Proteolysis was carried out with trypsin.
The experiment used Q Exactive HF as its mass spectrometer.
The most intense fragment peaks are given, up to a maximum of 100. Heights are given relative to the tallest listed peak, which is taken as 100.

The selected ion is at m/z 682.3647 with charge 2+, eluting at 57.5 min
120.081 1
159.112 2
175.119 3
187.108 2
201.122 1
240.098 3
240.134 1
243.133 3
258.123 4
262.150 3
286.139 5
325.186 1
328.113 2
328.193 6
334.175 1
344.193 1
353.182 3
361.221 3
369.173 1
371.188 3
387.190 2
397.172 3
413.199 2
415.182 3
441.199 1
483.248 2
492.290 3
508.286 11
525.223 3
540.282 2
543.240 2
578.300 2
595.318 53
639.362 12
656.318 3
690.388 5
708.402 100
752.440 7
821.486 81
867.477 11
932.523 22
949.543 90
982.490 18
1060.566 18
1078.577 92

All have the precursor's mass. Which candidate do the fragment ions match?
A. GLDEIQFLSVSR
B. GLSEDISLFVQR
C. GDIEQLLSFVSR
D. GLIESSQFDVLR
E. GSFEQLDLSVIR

C

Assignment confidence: 99%
Fragment annotation:
708.402: y6
1078.577: y9
949.543: y8
821.486: y7
595.318: y5
932.523: y8-NH3
508.286: y4
286.139: b3
690.388: y6-H2O
415.182: b4
361.221: y3
656.318: b6
175.119: y1
262.150: y2
397.172: b4-H2O
243.133: int(IE)
543.240: b5
159.112: int(VS-CO)
187.108: int(VS)
120.081: immonium F
201.122: int(LS)
344.193: y3-NH3
334.175: int(SFV)